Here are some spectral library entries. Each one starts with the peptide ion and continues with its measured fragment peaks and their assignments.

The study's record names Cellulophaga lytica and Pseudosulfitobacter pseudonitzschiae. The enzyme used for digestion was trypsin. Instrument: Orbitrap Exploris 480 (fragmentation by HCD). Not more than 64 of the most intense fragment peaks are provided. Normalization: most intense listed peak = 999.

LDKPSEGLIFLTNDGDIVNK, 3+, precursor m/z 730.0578
104.053 78
120.081 999 immonium F
129.102 590 y1-H2O
136.076 139
147.113 123 y1
159.092 262
171.113 72 int. GL
207.113 153
217.137 168
226.119 257
233.165 113
235.110 98
235.145 75
261.157 326 y2
360.224 133 y3
406.730 74
461.272 233
473.309 101 y4
484.243 94 int. PSEGL
546.294 83
555.328 87
562.261 110
574.357 172
597.331 110
642.355 102
645.359 200 y6
675.331 83
691.362 95
699.872 174
703.403 173
724.390 76
725.418 84
727.360 129 b7
760.383 218 y7
772.389 210
789.427 311
800.412 73
817.440 408
840.445 499 b8
857.426 139
874.424 354 y8
895.420 73
896.418 77
906.491 90
953.530 441 b9
958.449 99 y9-NH3
959.474 227
975.475 618 y9
987.516 112
1003.525 224
1014.535 206
1037.531 122
1060.542 537
1070.510 77
1071.541 74 y10-NH3
1088.558 193 y10
1100.597 296 b10
1127.620 73
1173.629 192
1184.651 86
1235.628 173 y11
1398.729 165
1414.659 140
1415.647 213
Reliability: very strong, 99%